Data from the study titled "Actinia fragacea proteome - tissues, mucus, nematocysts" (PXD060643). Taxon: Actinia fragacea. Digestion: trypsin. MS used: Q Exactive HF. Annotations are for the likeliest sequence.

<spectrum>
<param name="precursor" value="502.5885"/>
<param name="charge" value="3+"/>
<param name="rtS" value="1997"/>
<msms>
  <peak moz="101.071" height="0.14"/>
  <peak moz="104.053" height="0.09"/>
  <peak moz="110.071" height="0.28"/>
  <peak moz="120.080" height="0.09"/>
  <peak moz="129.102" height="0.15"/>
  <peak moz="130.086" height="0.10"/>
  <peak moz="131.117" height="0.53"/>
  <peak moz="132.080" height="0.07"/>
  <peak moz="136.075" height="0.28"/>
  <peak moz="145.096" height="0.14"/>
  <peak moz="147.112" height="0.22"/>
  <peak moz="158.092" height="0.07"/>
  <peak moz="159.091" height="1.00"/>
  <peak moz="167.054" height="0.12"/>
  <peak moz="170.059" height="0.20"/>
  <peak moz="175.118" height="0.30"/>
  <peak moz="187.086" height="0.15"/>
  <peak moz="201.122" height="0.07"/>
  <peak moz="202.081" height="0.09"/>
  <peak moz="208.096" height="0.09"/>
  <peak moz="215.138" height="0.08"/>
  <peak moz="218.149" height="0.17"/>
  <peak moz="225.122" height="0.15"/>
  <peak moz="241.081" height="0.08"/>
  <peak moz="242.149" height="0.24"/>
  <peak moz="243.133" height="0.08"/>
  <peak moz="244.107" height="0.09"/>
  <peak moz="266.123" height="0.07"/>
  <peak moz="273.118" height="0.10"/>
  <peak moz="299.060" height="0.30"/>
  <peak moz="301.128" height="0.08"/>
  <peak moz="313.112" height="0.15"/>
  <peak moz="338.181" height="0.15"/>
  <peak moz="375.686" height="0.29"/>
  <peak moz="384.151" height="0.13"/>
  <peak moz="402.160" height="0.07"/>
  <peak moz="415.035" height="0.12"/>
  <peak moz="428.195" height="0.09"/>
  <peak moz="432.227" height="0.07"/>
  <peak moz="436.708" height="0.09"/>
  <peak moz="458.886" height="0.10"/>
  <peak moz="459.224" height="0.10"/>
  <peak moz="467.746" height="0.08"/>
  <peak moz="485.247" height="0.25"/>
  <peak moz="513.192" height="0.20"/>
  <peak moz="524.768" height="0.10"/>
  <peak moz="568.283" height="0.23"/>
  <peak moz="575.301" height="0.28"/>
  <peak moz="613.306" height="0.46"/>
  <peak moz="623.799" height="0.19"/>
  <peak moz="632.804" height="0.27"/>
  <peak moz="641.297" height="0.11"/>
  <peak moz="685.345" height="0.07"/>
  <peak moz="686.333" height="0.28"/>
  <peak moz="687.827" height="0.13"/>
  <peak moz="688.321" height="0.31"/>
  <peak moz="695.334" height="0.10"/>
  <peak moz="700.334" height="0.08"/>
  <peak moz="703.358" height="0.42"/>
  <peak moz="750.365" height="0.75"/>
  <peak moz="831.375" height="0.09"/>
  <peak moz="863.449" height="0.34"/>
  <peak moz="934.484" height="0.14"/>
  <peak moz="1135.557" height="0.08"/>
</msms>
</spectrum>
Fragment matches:
175.118 y1+ +R
338.181 y2+ +Y
485.247 y3+ +F
613.306 y4+ +Q
750.365 y5+ +H
375.686 y5++
863.449 y6+ +L
432.227 y6++
934.484 y7+ +A
467.746 y7++
524.768 y8++ +N
1135.557 y9+ +S
568.283 y9++
632.804 y10++ +E
242.149 b2+ +LQ
158.092 y1-NH3+
623.799 y10-H2O++
687.827 y11-H2O++
688.321 y11-NH3++
225.122 b2-NH3+
202.081 internal-SN
266.123 internal-HQ
273.118 internal-SNA
402.160 internal-ESNA
101.071 Imm-Q
110.071 Imm-H
120.080 Imm-F
136.075 Imm-Y
Call: LQESNALHQFYR
Confidence: 99%
Lower-ranked matches: nothing close
PTMs: none | Calculated monoisotopic mass: 1504.7423 Da | Cleavages seen: 10 of 11 | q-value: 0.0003 | Protein: Spectrin alpha chain, non-erythrocytic 1-like (LOC116308157, A0A6P8J9G7) | Precursor neutral mass: 1504.744 Da